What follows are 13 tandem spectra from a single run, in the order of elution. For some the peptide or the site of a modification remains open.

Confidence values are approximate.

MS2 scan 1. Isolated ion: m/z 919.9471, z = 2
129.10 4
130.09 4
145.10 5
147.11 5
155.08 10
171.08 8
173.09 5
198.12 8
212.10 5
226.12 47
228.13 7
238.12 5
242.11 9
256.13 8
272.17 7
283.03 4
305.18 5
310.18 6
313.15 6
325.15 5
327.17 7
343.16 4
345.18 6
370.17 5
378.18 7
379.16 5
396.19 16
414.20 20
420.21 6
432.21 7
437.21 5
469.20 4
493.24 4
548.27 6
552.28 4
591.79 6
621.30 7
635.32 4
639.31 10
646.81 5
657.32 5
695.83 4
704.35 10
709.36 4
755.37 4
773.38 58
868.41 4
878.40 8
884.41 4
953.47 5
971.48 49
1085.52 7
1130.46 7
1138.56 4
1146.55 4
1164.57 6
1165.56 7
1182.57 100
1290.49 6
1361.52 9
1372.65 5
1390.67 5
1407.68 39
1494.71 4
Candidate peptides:
  ATATSPQPNPTPQQN[Deamidated]GTK	confident
Error: -0.5 ppm; Matched intensity: 74%
Fragment annotation:
y1-H2O: 129.10
y1-NH3: 130.09
a2: 145.10
y1: 147.11
b2-H2O: 155.08
b2: 173.09
int(PN): 212.10
b3-H2O: 226.12
y3: 305.18
int(SPQ): 313.15
b4-H2O: 327.17
b4: 345.18
b5-H2O: 414.20
y4: 420.21
b5: 432.21
int(PQPN): 437.21
int(PQQN[Deamidated]): 469.20
y5: 548.27
int(PTPQQ): 552.28
y11^2: 591.79
int(PQPNPT): 635.32
b7-H2O: 639.31
y12-H2O^2: 646.81
b7: 657.32
y13-NH3^2: 695.83
y13^2: 704.35
y7-H2O: 755.37
y7: 773.38
b9: 868.41
y9-H2O: 953.47
y9: 971.48
y10: 1085.52
b12-NH3: 1146.55
y11-H2O: 1164.57
y11: 1182.57
y13-NH3: 1390.67
y13: 1407.68
y14: 1494.71

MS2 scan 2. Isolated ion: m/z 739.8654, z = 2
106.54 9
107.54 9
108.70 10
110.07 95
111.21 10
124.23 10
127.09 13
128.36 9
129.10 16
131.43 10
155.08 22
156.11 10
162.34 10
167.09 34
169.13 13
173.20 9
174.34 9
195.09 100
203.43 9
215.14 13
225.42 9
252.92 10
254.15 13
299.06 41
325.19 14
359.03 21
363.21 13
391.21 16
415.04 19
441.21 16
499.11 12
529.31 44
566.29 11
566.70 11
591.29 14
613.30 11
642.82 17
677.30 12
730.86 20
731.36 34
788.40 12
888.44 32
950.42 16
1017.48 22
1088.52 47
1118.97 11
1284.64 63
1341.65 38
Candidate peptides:
  HGPVAETEEPVTGR	fairly confident
Error: +0.1 ppm; Matched intensity: 66%; From protein: Phenylalanine-4-hydroxylase (PAH, A0A671WTF0); Species: Sparus aurata
Fragment annotation:
imm H: 110.07
int(GP-CO): 127.09
int(GP): 155.08
a2: 167.09
b2: 195.09
int(GPV): 254.15
int(GPVA): 325.19
a4: 363.21
b4: 391.21
y5: 529.31
b6: 591.29
y12^2: 642.82
precursor-H2O^2: 730.86
precursor-H2O^2 iso1: 731.36
y8: 888.44
b9: 950.42
y9: 1017.48
y10: 1088.52
y12: 1284.64
y13: 1341.65

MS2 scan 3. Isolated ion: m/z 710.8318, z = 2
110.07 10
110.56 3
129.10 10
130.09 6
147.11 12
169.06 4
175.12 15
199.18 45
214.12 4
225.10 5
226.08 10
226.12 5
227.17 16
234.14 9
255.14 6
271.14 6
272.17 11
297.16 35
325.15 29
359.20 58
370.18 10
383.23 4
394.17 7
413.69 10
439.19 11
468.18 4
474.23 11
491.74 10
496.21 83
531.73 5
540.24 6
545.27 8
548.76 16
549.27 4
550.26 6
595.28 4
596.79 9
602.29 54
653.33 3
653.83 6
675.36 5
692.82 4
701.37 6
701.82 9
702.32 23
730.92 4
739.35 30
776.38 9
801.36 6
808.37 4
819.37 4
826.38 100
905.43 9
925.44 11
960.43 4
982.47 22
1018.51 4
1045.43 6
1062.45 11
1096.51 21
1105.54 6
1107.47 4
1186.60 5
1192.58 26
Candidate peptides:
  AN[Ammonia-loss]GVNGVSHGADSPR	leaning
Fragment annotation:
imm H: 110.07
b2: 169.06
y1: 175.12
int(VN): 214.12
int(SH): 225.10
b3: 226.08
y2-NH3: 255.14
int(GVN): 271.14
y2: 272.17
a4: 297.16
b4: 325.15
y3: 359.20
y7^2: 370.18
y8^2: 413.69
b5: 439.19
y4: 474.23
y10^2: 491.74
b6: 496.21
b12^2: 531.73
y11-NH3^2: 540.24
y5: 545.27
y11^2: 548.76
b7: 595.28
y6: 602.29
precursor-H2O^2: 701.82
precursor-NH3^2: 702.32
y7: 739.35
b9-H2O: 801.36
y8-H2O: 808.37
b9: 819.37
y8: 826.38
y9: 925.44
y10: 982.47
b12-NH3: 1045.43
b12: 1062.45
y11: 1096.51

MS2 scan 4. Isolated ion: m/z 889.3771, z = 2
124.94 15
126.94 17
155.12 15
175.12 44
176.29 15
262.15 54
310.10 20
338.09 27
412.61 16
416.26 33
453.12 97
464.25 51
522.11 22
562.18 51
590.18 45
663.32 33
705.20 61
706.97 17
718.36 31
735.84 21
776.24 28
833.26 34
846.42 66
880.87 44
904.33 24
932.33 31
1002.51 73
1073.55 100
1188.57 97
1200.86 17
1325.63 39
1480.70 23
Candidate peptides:
  C[Pyro-carbamidomethyl]GHDHDAGVQC[Carbamidomethyl]AAQIR	leaning
Fragment annotation:
y1: 175.12
a3: 310.10
b3: 338.09
y3: 416.26
b4: 453.12
a5: 562.18
b5: 590.18
y12^2: 663.32
b6: 705.20
y6: 718.36
b7: 776.24
b8: 833.26
y7: 846.42
precursor-NH3^2: 880.87
a9: 904.33
b9: 932.33
y9: 1002.51
y10: 1073.55
y11: 1188.57
y12: 1325.63

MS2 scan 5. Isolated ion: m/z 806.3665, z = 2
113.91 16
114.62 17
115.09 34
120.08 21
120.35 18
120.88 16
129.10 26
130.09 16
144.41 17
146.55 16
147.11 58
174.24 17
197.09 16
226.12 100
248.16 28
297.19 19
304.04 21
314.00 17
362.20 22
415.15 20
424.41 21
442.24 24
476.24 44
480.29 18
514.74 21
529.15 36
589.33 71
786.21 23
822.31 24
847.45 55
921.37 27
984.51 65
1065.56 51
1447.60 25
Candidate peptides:
  C[Pyro-carbamidomethyl]C[Carbamidomethyl]PQVHGVTNDTIK	fairly confident
Error: +0.2 ppm; Matched intensity: 34%; From protein: Histidine ammonia-lyase (HAL, A0A671U271); Species: Sparus aurata
Fragment annotation:
y1-H2O: 129.10
y1-NH3: 130.09
y1: 147.11
b2: 304.04
b4: 529.15
b7: 822.31
y8: 847.45
b8: 921.37
y9: 984.51
b13-H2O: 1447.60

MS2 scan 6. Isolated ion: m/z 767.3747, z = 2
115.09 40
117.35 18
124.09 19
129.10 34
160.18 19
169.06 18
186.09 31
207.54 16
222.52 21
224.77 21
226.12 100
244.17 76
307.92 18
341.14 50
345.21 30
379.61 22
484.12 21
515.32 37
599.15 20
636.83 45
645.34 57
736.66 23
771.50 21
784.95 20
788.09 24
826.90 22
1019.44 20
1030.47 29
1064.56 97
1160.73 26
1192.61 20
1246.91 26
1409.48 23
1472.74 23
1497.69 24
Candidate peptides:
  EDPQN[Deamidated]GTYIGLTPK	fairly confident
Error: -0.7 ppm; Matched intensity: 42%; From protein: Lysosome membrane protein 2-like (LOC115592573, A0A671V3F1); Species: Sparus aurata
Fragment annotation:
y1-H2O: 129.10
y2: 244.17
int(DPQ): 341.14
y3: 345.21
y5: 515.32
y12-NH3^2: 636.83
y12^2: 645.34
b9: 1019.44
y10: 1064.56
y11: 1192.61

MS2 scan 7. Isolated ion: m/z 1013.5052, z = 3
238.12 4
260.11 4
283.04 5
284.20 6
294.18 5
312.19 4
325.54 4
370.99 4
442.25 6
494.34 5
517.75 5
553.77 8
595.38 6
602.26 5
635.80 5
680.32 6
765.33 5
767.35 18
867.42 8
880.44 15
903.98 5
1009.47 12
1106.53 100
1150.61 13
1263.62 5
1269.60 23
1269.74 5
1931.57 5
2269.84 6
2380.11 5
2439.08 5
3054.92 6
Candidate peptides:
  HATNVM[Oxidation]RSWLFQHIGHPYPTEDEKK picked at isotope +1	tentative
Fragment annotation:
y9^2: 553.77
b11^2: 680.32
y8: 1009.47
y9: 1106.53

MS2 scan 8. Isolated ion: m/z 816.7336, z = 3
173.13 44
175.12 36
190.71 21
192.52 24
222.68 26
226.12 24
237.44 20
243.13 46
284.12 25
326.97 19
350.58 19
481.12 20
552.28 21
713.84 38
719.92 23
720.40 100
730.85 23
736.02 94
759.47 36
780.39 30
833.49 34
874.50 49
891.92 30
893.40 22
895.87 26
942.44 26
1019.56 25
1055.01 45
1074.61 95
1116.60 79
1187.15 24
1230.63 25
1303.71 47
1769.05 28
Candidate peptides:
  LEPPQTQIDC[Carbamidomethyl]QPGELPTVFTR and a sodium ion in place of a proton (+21.982 Da), position not fixed by the fragments	tentative
Fragment annotation:
y1: 175.12
b2: 243.13
int(PGE): 284.12
y6: 720.40
y19^3: 736.02
y7: 833.49
y15^2: 891.92
y16^2: 942.44
y9: 1019.56
y18^2: 1055.01
y10: 1116.60

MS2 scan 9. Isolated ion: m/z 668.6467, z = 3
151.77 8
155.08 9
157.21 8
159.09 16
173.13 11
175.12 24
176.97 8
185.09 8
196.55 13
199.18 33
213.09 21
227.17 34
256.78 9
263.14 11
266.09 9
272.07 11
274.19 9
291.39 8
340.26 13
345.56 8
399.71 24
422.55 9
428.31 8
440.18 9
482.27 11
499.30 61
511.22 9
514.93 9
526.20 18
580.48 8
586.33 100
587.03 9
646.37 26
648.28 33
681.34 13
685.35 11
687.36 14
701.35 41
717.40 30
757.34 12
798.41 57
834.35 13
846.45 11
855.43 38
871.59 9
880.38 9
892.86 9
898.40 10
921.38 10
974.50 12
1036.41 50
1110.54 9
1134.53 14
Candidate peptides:
  [Formyl]-TYFAHWSDLGPDSPQVR	fairly confident
Error: +0.5 ppm; Matched intensity: 57%; From protein: Alpha-2 globin (Q19LH2); Species: Sparus aurata
Fragment annotation:
int(GP): 155.08
imm W: 159.09
y1: 175.12
int(SP): 185.09
int(PD): 213.09
y2: 274.19
y7^2: 399.71
b3: 440.18
y4-NH3: 482.27
y4: 499.30
b4: 511.22
int(HWSD): 526.20
y5: 586.33
b5: 648.28
y6: 701.35
y7: 798.41
b6: 834.35
y8: 855.43
b7: 921.38
b8: 1036.41

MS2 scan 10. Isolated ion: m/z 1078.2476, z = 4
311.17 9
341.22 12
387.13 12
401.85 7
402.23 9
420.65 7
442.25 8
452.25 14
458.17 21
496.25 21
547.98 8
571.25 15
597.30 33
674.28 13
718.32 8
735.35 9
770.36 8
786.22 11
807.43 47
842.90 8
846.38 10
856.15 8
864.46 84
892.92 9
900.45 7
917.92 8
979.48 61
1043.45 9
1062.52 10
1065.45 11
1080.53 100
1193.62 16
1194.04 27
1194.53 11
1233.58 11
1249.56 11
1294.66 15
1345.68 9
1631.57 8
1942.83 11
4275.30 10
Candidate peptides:
  YDPSTC[Carbamidomethyl]LDILNNGHSFQVTFVDDSDSSTLTDGPITGTYR picked at isotope +1	leaning
  YDPSTC[Carbamidomethyl]LDILNN[Deamidated]GHSFQVTFVDDSDSSTLTDGPITGTYR	doubtful
From protein: Carbonic anhydrase (LOC115570135, A0A671WGW8); Species: Sparus aurata
Fragment annotation for the first candidate:
int(ILN): 341.22
y4: 496.25
y5: 597.30
int(PSTC[Carbamidomethyl]LD): 674.28
y7: 807.43
y8: 864.46
y9: 979.48
y10-H2O: 1062.52
b9: 1065.45
y10: 1080.53
y11: 1193.62
y12: 1294.66

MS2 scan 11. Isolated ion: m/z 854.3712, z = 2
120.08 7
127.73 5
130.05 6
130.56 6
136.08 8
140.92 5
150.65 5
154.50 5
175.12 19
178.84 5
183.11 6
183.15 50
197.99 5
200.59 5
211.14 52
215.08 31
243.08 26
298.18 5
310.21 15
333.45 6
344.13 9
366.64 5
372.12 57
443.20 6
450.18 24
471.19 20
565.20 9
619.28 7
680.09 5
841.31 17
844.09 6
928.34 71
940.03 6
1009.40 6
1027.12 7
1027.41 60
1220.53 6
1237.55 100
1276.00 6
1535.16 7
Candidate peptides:
  C[Pyro-carbamidomethyl]VEVPIVSFEDC[Carbamidomethyl]DR	leaning
Fragment annotation:
imm F: 120.08
y1: 175.12
int(PI-CO): 183.15
int(PI): 211.14
a2: 215.08
b2: 243.08
int(VPI): 310.21
a3: 344.13
b3: 372.12
a4: 443.20
y3: 450.18
b4: 471.19
y4: 565.20
y10^2: 619.28
y6: 841.31
y7: 928.34
y8-H2O: 1009.40
y8: 1027.41
y10-NH3: 1220.53
y10: 1237.55

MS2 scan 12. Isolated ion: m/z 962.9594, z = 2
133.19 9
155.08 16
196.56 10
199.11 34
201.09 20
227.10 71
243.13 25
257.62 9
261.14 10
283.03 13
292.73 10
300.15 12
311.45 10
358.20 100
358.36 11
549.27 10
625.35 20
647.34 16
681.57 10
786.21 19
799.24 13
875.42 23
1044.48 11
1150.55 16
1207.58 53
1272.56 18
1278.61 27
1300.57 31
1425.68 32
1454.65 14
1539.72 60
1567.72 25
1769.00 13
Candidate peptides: no peptide assigned

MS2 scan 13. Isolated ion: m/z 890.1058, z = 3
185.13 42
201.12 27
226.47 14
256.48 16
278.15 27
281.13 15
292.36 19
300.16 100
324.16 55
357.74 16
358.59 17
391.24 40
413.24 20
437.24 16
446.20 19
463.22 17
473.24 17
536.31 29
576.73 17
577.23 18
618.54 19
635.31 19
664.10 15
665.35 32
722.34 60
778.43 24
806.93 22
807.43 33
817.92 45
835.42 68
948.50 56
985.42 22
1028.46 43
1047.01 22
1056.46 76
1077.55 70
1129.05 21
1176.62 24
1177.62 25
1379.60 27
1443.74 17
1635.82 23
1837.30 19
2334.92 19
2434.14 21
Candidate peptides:
  ALDLYSDNAAPPELVEILSEDIMK plus a sodium ion in place of a proton (+21.982 Da), site not determined	fairly confident
From protein: Protein disulfide-isomerase A6 (PDIA6, A0A671WDS1); Species: Sparus aurata
Fragment annotation:
b2: 185.13
int(LS): 201.12
y2: 278.15
b3: 300.16
int(PPE): 324.16
y3: 391.24
b4: 413.24
int(PPEL): 437.24
int(PPELV): 536.31
y5: 635.31
int(PPELVE): 665.35
y6: 722.34
y14^2: 806.93
y14^2 iso1: 807.43
y7: 835.42
y8: 948.50
b9: 985.42
a10: 1028.46
y19^2: 1047.01
b10: 1056.46
y9: 1077.55
y10: 1176.62
y10 iso1: 1177.62
b13: 1379.60

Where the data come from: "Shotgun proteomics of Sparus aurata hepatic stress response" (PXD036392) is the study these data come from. The origin of the sample is Sparus aurata. Sample details: material: liver; trial: net handling; time: 45 days. Proteolysis: trypsin. The experiment used Q Exactive as its mass spectrometer.